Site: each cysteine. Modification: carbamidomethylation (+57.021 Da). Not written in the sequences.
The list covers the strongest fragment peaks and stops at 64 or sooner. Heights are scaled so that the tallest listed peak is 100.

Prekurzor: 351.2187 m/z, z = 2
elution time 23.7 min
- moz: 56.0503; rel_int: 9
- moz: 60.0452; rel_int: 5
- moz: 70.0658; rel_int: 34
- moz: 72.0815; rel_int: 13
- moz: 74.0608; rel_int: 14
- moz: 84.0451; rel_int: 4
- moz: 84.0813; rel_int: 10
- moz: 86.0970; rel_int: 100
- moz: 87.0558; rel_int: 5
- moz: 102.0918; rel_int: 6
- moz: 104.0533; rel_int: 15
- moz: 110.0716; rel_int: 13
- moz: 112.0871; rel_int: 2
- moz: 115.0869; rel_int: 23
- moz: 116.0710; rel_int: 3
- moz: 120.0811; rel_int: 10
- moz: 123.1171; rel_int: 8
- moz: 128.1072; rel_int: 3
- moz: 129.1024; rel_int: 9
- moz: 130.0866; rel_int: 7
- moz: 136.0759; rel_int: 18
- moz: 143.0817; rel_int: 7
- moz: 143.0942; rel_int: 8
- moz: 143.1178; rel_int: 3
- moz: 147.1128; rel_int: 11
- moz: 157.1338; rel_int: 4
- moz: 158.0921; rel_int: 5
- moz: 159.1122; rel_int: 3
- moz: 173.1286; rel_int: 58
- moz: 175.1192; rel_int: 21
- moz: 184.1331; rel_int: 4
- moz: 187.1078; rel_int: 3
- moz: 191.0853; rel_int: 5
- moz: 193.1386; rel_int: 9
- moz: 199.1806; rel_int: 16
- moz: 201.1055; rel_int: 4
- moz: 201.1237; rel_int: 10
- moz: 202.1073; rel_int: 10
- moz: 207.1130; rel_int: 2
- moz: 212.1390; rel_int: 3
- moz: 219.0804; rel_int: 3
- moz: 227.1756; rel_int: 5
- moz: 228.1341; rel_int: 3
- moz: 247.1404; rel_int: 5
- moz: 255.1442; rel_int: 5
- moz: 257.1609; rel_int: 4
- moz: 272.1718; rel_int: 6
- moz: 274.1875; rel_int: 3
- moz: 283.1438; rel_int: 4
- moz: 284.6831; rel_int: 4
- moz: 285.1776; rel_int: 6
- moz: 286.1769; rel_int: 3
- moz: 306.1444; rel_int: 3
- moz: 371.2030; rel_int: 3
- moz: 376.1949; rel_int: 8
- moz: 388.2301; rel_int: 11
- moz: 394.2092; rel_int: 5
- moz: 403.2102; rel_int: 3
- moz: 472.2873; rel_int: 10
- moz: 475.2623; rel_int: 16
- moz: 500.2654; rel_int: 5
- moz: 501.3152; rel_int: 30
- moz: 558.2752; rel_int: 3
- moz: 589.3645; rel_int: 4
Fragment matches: nothing assigned
Best match: unassigned

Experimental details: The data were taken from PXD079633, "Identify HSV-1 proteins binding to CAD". Sample species: Homo sapiens. Sample details: strain: HEK293T; material: cell lysate; genotype: overexpression of Flag-tagged CAD; treatment: HSV-1 infection. Proteolytic enzyme: trypsin. The instrument was Q Exactive, and the fragmentation method was HCD.